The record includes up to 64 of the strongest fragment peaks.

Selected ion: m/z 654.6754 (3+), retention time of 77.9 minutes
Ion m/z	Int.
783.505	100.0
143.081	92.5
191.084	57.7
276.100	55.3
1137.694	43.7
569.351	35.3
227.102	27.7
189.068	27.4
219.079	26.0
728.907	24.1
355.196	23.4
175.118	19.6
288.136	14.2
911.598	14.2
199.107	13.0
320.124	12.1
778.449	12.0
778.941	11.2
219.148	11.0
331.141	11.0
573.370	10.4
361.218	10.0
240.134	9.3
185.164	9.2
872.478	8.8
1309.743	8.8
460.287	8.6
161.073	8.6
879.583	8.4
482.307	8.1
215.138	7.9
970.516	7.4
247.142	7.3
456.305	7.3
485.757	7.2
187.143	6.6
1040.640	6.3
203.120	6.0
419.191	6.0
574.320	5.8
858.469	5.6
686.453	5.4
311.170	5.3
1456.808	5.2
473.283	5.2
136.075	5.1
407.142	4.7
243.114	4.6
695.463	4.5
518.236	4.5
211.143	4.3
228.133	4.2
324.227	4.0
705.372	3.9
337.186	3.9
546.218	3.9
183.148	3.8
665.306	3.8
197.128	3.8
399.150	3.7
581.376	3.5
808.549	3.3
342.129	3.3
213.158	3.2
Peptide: SMGMVFGDPEKPLLVSVR
Chance of being right: 99%
Calculated mass: 1961.0114 Da | Precursor error: -3.6 ppm | Precursor neutral mass: 1961.004 Da | Residues whose order the peaks leave open: S1-M2, G7-D8, S16-V17
Assignments: 161.073 = internal MG-CO | 175.118 = y1 | 183.148 = internal PL-CO | 185.164 = internal LV-CO | 189.068 = internal MG | 191.084 = a2 | 199.107 = internal PE-CO | 211.143 = internal PL | 213.158 = internal LV | 219.079 = b2 | 219.148 = internal VF-CO | 227.102 = internal PE | 247.142 = internal VF | 276.100 = b3 | 288.136 = internal GMV | 320.124 = internal FGD | 324.227 = internal PLL | 337.186 = internal PEK-H2O | 342.129 = internal DPE | 355.196 = internal PEK | 361.218 = y3 | 399.150 = internal GDPE | 407.142 = b4 | 419.191 = internal VFGD | 456.305 = y8++ | 460.287 = y4 | 569.351 = y10++ | 573.370 = y5 | 686.453 = y6 | 728.907 = y13++ | 778.449 = y14++ | 783.505 = y7 | 872.478 = y16++ | 911.598 = y8 | 1040.640 = y9 | 1137.694 = y10 | 1309.743 = y12 | 1456.808 = y13

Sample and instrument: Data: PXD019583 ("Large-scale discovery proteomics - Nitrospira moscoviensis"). In terms of species, the sample is from Nitrospira moscoviensis. Recorded for this sample: run type: fraction series; strain: M-1; genome: NZ_CP011801.1; material: cells; medium: NOB mineral salts medium with nitrite; setting: membrane bioreactor, steady state; extract: soluble protein fraction, high pH reversed-phase fractionated; fraction: high pH fraction 8. Enzyme: trypsin. Instrument = Q Exactive.